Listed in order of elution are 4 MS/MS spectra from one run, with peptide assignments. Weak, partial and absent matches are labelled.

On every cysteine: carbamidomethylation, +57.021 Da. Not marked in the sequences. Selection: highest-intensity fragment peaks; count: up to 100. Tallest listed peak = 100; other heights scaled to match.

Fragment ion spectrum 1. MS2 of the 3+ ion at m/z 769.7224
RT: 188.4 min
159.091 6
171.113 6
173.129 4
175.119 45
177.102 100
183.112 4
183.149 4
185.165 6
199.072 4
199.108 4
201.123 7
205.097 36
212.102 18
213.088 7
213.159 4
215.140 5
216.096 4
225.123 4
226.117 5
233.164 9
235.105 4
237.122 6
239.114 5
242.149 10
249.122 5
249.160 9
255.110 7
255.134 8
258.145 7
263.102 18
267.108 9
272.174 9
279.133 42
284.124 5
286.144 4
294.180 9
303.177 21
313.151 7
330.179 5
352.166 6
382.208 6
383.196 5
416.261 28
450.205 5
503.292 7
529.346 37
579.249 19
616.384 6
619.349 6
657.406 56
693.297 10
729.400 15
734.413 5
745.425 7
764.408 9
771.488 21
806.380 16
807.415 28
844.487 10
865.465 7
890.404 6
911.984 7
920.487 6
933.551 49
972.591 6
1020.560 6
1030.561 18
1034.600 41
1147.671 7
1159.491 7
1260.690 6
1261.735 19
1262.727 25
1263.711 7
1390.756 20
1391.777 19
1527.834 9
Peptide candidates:
1) GFFDPNTHENLTYLQLLQR selected as M+1 - 90%
Mods: none | Precursor neutral mass: 2306.145 Da (M+1 peak)
Assignments: [(177.10, "a2"), (657.41, "y5"), (933.55, "y7"), (175.12, "y1"), (1034.60, "y8"), (529.35, "y4"), (205.10, "b2"), (416.26, "y3"), (303.18, "y2"), (1390.76, "y11"), (1261.74, "y10"), (579.25, "PNTHE internal"), (212.10, "PN internal"), (263.10, "FD internal"), (242.15, "LQ internal"), (693.30, "PNTHEN internal"), (1527.83, "y12"), (764.41, "y12²⁺"), (267.11, "HE internal"), (1147.67, "y9"), (213.09, "DP internal"), (911.98, "y15-NH3²⁺"), (1159.49, "b10"), (313.15, "PNT internal"), (920.49, "y15²⁺"), (352.17, "b3"), (239.11, "TH internal"), (215.14, "LT internal"), (235.11, "FD-CO internal"), (216.10, "NT internal")]

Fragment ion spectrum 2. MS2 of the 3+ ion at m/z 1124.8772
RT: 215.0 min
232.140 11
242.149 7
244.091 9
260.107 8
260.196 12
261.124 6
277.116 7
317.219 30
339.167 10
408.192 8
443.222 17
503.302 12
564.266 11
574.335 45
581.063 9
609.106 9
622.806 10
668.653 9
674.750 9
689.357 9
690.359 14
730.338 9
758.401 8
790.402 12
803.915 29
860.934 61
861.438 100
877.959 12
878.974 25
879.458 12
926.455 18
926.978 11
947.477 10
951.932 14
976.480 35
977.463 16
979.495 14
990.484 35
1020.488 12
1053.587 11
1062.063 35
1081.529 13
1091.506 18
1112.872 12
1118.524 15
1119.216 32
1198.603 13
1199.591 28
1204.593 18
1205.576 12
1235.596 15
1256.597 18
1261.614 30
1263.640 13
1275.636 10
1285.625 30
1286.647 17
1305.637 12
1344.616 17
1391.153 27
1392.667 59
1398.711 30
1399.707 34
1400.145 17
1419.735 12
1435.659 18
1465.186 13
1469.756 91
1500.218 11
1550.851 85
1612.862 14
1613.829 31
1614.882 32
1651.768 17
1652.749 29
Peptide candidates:
1) NLSQILSDREEIAHNMQSTLDDATDAWGIK selected as M+1 - 90%
Mods: none | Precursor neutral mass: 3371.610 Da (M+1 peak)
Assignments: [(861.44, "y8"), (1469.76, "b13"), (860.93, "b15²⁺"), (1392.67, "y13"), (574.34, "y5"), (990.48, "b17²⁺"), (976.48, "y9"), (1399.71, "b12 13C"), (1285.63, "b11"), (317.22, "y3"), (1398.71, "b12"), (803.92, "b14²⁺"), (1391.15, "b25-NH3²⁺"), (1091.51, "y10"), (926.46, "b16²⁺"), (1204.59, "y11"), (1400.15, "y25-NH3²⁺"), (443.22, "b4"), (1651.77, "y15"), (1118.52, "precursor-H2O³⁺"), (690.36, "y6 13C"), (951.93, "y17²⁺"), (1465.19, "y26²⁺"), (1198.60, "b21²⁺"), (1305.64, "y12"), (503.30, "y4"), (260.20, "y2"), (790.40, "y7"), (689.36, "y6"), (260.11, "MQ internal"), (242.15, "QI internal")]

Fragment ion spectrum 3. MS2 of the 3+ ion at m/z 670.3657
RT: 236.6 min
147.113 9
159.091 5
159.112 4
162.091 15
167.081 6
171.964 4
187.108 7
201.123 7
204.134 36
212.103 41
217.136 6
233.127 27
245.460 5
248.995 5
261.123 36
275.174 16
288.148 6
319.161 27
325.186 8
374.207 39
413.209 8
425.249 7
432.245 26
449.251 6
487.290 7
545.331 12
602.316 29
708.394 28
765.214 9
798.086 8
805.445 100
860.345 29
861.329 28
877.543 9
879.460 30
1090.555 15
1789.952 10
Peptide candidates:
1) FKLDLDFPNLPYLLDGK selected as M+1 - 90%
Mods: none | Precursor neutral mass: 2008.075 Da (M+1 peak)
Assignments: [(805.45, "y7"), (212.10, "PN internal"), (374.21, "LPY internal"), (261.12, "PY internal"), (204.13, "y2"), (879.46, "b7"), (602.32, "PYLLD internal"), (708.39, "y6"), (233.13, "PY-CO internal"), (319.16, "y3"), (432.25, "y4"), (1090.56, "b9"), (545.33, "y5"), (147.11, "y1"), (325.19, "PNL internal"), (487.29, "LPYL internal"), (187.11, "y2-NH3")]

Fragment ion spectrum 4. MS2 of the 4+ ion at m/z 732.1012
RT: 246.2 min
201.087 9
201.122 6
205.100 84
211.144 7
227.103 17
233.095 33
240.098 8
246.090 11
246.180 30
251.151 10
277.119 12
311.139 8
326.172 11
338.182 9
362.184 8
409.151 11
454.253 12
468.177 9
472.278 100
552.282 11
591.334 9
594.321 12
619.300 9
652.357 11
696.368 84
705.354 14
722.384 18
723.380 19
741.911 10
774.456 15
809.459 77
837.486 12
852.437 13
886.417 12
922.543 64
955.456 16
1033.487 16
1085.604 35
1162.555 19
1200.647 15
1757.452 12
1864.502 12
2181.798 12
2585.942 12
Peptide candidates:
1) TMETLHLEYFEEAMNYLLSHPEVK selected as M+1 - 55%
2) TMETLHLEYFEEAMN[+0.9840]YLLSHPEVK - 30%
Precursor neutral mass: 2924.376 Da (M+1 peak)
Assignments (best match): [(472.28, "y4"), (205.10, "a2"), (696.37, "y6"), (809.46, "y7"), (922.54, "y8"), (1085.60, "y9"), (233.10, "b2"), (246.18, "y2"), (227.10, "PE internal"), (955.46, "b8"), (277.12, "FE internal"), (409.15, "MNY internal"), (326.17, "PEV internal"), (246.09, "MN internal"), (251.15, "LH internal"), (338.18, "LSH internal"), (591.33, "y5-H2O"), (201.09, "EA internal"), (311.14, "YF internal"), (201.12, "LS internal")]

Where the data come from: The biological source of the sample is Homo sapiens. Proteins were proteolysed with trypsin. The spectra were recorded with HCD fragmentation.